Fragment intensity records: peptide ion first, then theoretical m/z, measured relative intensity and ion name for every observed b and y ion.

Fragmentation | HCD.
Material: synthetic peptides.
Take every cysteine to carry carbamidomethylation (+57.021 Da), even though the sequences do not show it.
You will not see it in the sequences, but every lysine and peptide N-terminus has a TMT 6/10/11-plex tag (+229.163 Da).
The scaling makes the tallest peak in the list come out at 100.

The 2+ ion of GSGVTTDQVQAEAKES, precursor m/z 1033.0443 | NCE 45
287.192(36) [b(1)]
374.224(35) [b(2)]
431.245(89) [b(3)]
530.314(60) [b(4)]
592.350(23) [y(3)]
631.361(30) [b(5)]
663.387(34) [y(4)]
732.409(16) [b(6)]
792.430(11) [y(5)]
846.436(5) [y(14)²⁺]
847.436(100) [b(7)]
863.467(16) [y(6)]
975.494(37) [b(8)]
991.526(8) [y(7)]
1074.563(13) [b(9)]
1090.594(4) [y(8)]
1202.621(9) [b(10)]

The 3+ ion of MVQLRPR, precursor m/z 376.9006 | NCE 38
136.589(4) [y(2)²⁺]
175.119(54) [y(1)]
214.640(2) [y(3)²⁺]
271.182(5) [y(4)²⁺]
272.172(78) [y(2)]
335.211(7) [y(5)²⁺]
361.211(100) [b(1)]
384.746(27) [y(6)²⁺]
428.273(3) [y(3)]
429.265(4) [b(5)²⁺]
460.279(64) [b(2)]
541.357(6) [y(4)]
588.338(27) [b(3)]
669.415(8) [y(5)]
701.422(6) [b(4)]
768.484(6) [y(6)]

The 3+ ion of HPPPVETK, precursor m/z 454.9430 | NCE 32
232.645(23) [b(2)²⁺]
239.165(2) [y(2)²⁺]
281.171(24) [b(3)²⁺]
329.697(3) [b(4)²⁺]
367.229(100) [b(1)]
376.276(22) [y(1)]
379.232(15) [b(5)²⁺]
401.747(8) [y(5)²⁺]
443.753(8) [b(6)²⁺]
450.274(41) [y(6)²⁺]
464.282(21) [b(2)]
477.323(33) [y(2)]
498.800(27) [y(7)²⁺]
606.366(50) [y(3)]
705.434(20) [y(4)]
802.487(30) [y(5)]
899.540(3) [y(6)]

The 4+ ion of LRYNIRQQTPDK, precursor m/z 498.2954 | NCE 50
250.181(10) [b(2)²⁺]
294.681(8) [y(3)²⁺]
331.713(4) [b(3)²⁺]
343.254(21) [b(1)]
345.205(3) [y(4)²⁺]
349.220(5) [b(6)³⁺]
376.276(100) [y(1)]
388.734(32) [b(4)²⁺]
445.276(14) [b(5)²⁺]
523.327(26) [b(6)²⁺]
587.356(29) [b(7)²⁺]
588.355(51) [y(3)]
651.386(3) [b(8)²⁺]
776.462(7) [b(4)]
889.546(6) [b(5)]

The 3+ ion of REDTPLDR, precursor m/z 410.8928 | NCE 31
175.119(36) [y(1)]
193.639(3) [b(1)²⁺]
250.645(9) [y(4)²⁺]
258.161(4) [b(2)²⁺]
290.146(4) [y(2)]
315.674(100) [b(3)²⁺]
366.198(11) [b(4)²⁺]
403.230(7) [y(3)]
414.724(2) [b(5)²⁺]
471.266(6) [b(6)²⁺]
500.283(23) [y(4)]
528.780(28) [b(7)²⁺]
601.330(26) [y(5)]
630.341(2) [b(3)]
716.357(2) [y(6)]

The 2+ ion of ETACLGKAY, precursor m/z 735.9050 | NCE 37
182.081(1) [y(1)]
359.213(77) [b(1)]
460.260(53) [b(2)]
531.298(51) [b(3)]
609.849(42) [b(7)²⁺]
610.376(29) [y(3)]
645.368(12) [b(8)²⁺]
667.398(63) [y(4)]
691.328(100) [b(4)]
780.482(28) [y(5)]
804.412(36) [b(5)]
861.434(32) [b(6)]
940.512(26) [y(6)]
1011.549(20) [y(7)]
1112.597(23) [y(8)]

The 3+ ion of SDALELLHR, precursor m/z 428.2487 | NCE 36
156.593(6) [y(2)²⁺]
175.119(33) [y(1)]
213.135(5) [y(3)²⁺]
269.677(3) [y(4)²⁺]
312.178(31) [y(2)]
317.202(3) [b(1)]
425.262(42) [y(3)]
426.259(9) [y(7)²⁺]
432.229(70) [b(2)]
503.266(100) [b(3)]
538.346(39) [y(4)]
616.350(40) [b(4)]
667.389(27) [y(5)]
745.393(31) [b(5)]
780.473(2) [y(6)]
858.477(3) [b(6)]

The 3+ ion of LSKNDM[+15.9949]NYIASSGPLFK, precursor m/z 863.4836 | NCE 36
343.254(13) [b(1)]
367.244(10) [y(4)²⁺]
376.276(57) [y(1)]
394.276(4) [b(3)²⁺]
395.755(2) [y(5)²⁺]
430.286(5) [b(2)]
451.297(6) [b(4)²⁺]
508.811(100) [b(5)²⁺]
523.344(56) [y(2)]
582.328(6) [b(6)²⁺]
636.428(11) [y(3)]
639.350(33) [b(7)²⁺]
720.881(56) [b(8)²⁺]
733.481(48) [y(4)]
777.424(28) [b(9)²⁺]
787.544(2) [b(3)]
790.502(51) [y(5)]
812.942(18) [b(10)²⁺]
856.458(6) [b(11)²⁺]
877.534(38) [y(6)]
899.974(2) [b(12)²⁺]
901.587(2) [b(4)]
928.485(5) [b(13)²⁺]
964.567(52) [y(7)]
1016.614(9) [b(5)]
1033.553(2) [b(15)²⁺]
1035.604(69) [y(8)]
1107.088(1) [b(16)²⁺]
1123.598(2) [y(16)²⁺]
1148.688(23) [y(9)]
1163.649(1) [b(6)]
1277.692(2) [b(7)]
1311.751(4) [y(10)]
1425.794(2) [y(11)]
1440.756(2) [b(8)]
1553.840(1) [b(9)]
1572.829(1) [y(12)]
1624.877(1) [b(10)]

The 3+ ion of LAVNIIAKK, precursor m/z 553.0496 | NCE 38
343.254(59) [b(1)]
367.270(10) [y(2)²⁺]
376.276(49) [y(1)]
402.789(23) [y(3)²⁺]
414.291(56) [b(2)]
459.331(36) [y(4)²⁺]
513.360(43) [b(3)]
515.873(21) [y(5)²⁺]
572.895(51) [y(6)²⁺]
622.429(46) [y(7)²⁺]
627.403(62) [b(4)]
641.437(24) [b(8)²⁺]
657.947(100) [y(8)²⁺]
733.534(20) [y(2)]
740.487(41) [b(5)]
804.571(46) [y(3)]
853.571(16) [b(6)]
917.655(26) [y(4)]
924.608(8) [b(7)]
1030.739(5) [y(5)]
1144.782(10) [y(6)]

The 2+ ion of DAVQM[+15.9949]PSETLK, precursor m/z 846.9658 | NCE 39
345.197(84) [b(1)]
376.276(77) [y(1)]
416.234(100) [b(2)]
452.271(1) [y(6)²⁺]
489.360(27) [y(2)]
515.303(81) [b(3)]
590.407(27) [y(3)]
643.361(72) [b(4)]
719.450(9) [y(4)]
790.397(5) [b(5)]
806.482(13) [y(5)]
903.535(41) [y(6)]

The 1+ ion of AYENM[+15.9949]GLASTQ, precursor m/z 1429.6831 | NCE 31
147.076(4) [y(1)]
248.124(7) [y(2)]
301.207(55) [b(1)]
335.156(2) [y(3)]
406.193(4) [y(4)]
464.271(57) [b(2)]
576.299(4) [y(6)]
593.313(92) [b(3)]
707.356(100) [b(4)]
837.377(2) [y(8)]
854.392(24) [b(5)]
911.413(29) [b(6)]
1024.497(53) [b(7)]
1095.534(40) [b(8)]
1182.566(24) [b(9)]
1283.614(10) [b(10)]

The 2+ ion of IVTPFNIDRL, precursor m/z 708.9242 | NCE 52
132.102(1) [y(1)]
288.203(51) [y(2)]
343.254(100) [b(1)]
403.230(9) [y(3)]
442.323(61) [b(2)]
516.314(2) [y(4)]
543.370(59) [b(3)]
630.357(2) [y(5)]
787.492(4) [b(5)]
874.478(2) [y(7)]
901.534(1) [b(6)]
1074.594(2) [y(9)]

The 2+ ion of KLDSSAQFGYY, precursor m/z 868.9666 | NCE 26
182.081(2) [y(1)]
345.145(6) [y(2)]
402.166(1) [y(3)]
495.305(3) [b(5)²⁺]
530.824(6) [b(6)²⁺]
549.234(4) [y(4)]
587.428(3) [b(1)]
594.853(58) [b(7)²⁺]
668.387(45) [b(8)²⁺]
677.293(2) [y(5)]
696.898(100) [b(9)²⁺]
700.512(2) [b(2)]
778.430(68) [b(10)²⁺]
815.539(10) [b(3)]
902.571(2) [b(4)]
922.394(2) [y(8)]
989.603(3) [b(5)]
1060.640(8) [b(6)]
1188.699(15) [b(7)]
1335.767(4) [b(8)]
1392.789(6) [b(9)]